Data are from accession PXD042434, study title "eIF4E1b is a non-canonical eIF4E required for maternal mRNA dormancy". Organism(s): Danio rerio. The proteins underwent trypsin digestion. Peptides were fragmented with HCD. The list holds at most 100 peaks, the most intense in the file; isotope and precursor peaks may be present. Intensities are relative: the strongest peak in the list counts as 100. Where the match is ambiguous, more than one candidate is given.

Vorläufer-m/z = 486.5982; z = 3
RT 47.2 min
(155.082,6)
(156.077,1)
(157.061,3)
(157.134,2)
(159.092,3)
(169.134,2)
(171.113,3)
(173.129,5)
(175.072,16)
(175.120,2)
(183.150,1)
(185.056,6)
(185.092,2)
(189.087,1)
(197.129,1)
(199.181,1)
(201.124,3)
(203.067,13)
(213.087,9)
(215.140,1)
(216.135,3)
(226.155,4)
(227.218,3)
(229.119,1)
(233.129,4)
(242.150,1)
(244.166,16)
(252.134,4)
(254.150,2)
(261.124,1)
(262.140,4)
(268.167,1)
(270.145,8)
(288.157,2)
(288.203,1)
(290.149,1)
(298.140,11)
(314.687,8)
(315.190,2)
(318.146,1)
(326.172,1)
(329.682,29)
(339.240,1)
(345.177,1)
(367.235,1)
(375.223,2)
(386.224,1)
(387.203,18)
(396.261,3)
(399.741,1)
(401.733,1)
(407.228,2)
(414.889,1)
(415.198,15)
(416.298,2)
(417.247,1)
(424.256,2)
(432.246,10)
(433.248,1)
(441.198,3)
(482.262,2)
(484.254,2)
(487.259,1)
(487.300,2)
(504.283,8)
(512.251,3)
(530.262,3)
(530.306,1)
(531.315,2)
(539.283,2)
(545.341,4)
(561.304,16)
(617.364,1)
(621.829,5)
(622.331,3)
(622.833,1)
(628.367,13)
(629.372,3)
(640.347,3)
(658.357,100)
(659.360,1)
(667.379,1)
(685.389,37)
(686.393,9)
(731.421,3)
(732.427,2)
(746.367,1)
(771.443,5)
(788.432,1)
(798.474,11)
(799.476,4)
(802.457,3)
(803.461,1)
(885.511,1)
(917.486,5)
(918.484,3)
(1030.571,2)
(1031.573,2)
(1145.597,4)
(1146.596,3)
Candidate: SKPDIDAWELRK [0.70] or SKPDLDAWELRK [0.15]
The I/L forms fit the peaks equally well.
Precursor neutral mass: 1456.773 Da
Annotation (top candidate):
ion	m/z
imm(W)	159.09
b2+	216.14
y6++	401.73
y10+++	414.89
y3+	416.30
y4+	545.34
y10++	621.83
y10++ M+1	622.33
y10++ M+2	622.83
y5+	731.42
y5+ M+1	732.43
y6+	802.46
y6+ M+1	803.46
y7+	917.49
y7+ M+1	918.48
y8+	1030.57
y8+ M+1	1031.57
y9+	1145.60
y9+ M+1	1146.60